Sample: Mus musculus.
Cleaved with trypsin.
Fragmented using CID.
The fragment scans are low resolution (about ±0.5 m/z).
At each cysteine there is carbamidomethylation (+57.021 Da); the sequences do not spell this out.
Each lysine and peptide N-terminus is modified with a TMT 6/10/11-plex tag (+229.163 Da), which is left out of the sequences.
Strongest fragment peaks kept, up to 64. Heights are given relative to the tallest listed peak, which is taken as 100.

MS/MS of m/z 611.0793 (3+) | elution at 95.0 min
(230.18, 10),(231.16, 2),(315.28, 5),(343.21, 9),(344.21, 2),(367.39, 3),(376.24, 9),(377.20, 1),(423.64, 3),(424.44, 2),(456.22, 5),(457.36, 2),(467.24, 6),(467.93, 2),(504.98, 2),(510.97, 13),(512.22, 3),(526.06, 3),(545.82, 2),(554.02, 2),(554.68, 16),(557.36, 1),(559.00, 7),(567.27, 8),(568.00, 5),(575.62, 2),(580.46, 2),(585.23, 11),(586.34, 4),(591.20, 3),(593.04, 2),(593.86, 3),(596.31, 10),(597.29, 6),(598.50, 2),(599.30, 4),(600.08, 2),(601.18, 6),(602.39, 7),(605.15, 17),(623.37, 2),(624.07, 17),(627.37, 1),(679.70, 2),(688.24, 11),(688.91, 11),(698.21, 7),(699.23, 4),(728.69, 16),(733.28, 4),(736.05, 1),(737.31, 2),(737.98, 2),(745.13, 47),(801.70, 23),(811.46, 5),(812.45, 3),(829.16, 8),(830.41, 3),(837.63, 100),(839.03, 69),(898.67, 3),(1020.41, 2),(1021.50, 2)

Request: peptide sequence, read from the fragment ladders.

The precursor ion (m/z 611.0793, charge 3+) has a neutral mass of 1830.216 Da.

b ladder, starting at 1.007 for a proton, read from the N-terminus:
b1 343.21: +342.20 = L/I with the terminal +229.16
b2 456.22: +113.01 = L/I
b3 585.23: +129.01 = E
b4 698.21: +112.98 = L/I
b5 811.46: +113.25 = L/I
b6 898.67: +87.21 = S
Last b ion to whole peptide (MH+, less water): 914.54 = an unread stretch

These singly charged ions give only part of the sequence: LLELLS{914.54}. I and L are not distinguished.

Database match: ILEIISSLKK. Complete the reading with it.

Gap 914.54 -> SLK(tmt)K(tmt) (914.632)
Calculated mass 1830.216 Da; observed 1830.216 Da.

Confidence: confident
Annotated peaks: 315.28 = a1, 343.21 = b1, 367.39 = y2^2, 376.24 = y1, 377.20 = y1 13C, 456.22 = b2, 457.36 = b2 13C, 467.24 = y4^2, 510.97 = y5^2, 585.23 = b3, 586.34 = b3 13C, 605.15 = precursor-H2O^3, 624.07 = y7^2, 688.24 = y8^2, 698.21 = b4, 699.23 = b4 13C, 728.69 = b9^2, 745.13 = y9^2, 811.46 = b5, 812.45 = b5 13C, 898.67 = b6